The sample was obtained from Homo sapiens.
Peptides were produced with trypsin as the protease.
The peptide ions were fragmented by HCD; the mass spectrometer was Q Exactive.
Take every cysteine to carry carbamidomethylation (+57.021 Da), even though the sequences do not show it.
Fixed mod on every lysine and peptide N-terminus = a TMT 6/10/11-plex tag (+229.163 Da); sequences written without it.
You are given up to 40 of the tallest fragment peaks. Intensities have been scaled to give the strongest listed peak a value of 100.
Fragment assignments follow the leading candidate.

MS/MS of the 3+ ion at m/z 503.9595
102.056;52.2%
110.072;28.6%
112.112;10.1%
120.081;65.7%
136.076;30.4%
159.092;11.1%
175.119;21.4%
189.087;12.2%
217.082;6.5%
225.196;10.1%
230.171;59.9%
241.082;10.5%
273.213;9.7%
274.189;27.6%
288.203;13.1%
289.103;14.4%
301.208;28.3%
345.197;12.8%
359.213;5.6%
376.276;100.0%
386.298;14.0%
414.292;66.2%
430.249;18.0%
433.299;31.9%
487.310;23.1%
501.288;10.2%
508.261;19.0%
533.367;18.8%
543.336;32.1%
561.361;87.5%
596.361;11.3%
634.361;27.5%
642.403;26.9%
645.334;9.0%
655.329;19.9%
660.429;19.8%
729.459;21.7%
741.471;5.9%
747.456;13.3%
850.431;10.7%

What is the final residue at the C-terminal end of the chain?
Lysine (K).

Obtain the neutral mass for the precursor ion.
1508.857 Da, from (m/z − 1.00728) × 3.

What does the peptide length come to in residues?
9 residues.

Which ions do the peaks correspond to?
{"imm(E)": 102.056, "imm(F)": 120.081, "int(SE-CO)": 189.087, "int(SE)": 217.082, "whole tag": 230.171, "a1": 273.213, "b1": 301.208, "y1": 376.276, "a2": 386.298, "b2": 414.292, "y2-H2O": 487.310, "a3": 533.367, "b3": 561.361, "y3": 634.361, "b4": 660.429, "b5": 747.456, "y5": 850.431}

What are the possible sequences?
ALFVSEEEK - firm, 99%

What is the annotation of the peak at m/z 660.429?
mz=660.429; ion=b4; description=the first 4 residues (ALFV), charge 1+